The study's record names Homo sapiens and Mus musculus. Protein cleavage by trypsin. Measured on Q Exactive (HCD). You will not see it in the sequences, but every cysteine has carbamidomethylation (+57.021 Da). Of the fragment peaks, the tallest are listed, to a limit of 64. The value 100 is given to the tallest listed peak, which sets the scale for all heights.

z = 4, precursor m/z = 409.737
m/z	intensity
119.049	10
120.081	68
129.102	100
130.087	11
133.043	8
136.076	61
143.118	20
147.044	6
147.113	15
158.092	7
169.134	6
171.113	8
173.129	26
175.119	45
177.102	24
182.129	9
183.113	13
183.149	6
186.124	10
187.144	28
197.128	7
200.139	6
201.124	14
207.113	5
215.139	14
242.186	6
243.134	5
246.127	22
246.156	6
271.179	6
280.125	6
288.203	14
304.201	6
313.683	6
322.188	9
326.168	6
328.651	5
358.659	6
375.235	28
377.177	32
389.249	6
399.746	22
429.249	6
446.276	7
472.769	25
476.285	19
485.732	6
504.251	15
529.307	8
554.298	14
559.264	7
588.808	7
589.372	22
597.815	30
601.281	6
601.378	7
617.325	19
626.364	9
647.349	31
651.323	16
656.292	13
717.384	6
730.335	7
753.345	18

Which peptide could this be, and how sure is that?
TIKVSYARPSSASIR [0.99]

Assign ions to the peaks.
136.076 immonium Y | 158.092 y1-17 | 175.119 y1 | 187.144 a2 | 197.128 b2-18 | 215.139 b2 | 271.179 y2-17 | 288.203 y2 | 375.235 y3 | 429.249 y4-17 | 446.276 y4 | 472.769 y9^2 | 554.298 y10^2 | 588.808 y11-18^2 | 597.815 y11^2 | 647.349 y12^2 | 717.384 y7

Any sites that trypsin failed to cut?
1 left uncut: after K3.

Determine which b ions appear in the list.
b2.

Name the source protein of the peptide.
ELAV-like protein 4 (ELAVL4, P26378, Homo sapiens), residues 121 to 135 (other genes whose proteins hold it: 5).

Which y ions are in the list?
y1, y2, y3, y4, y7, y9, y10, y11 and y12.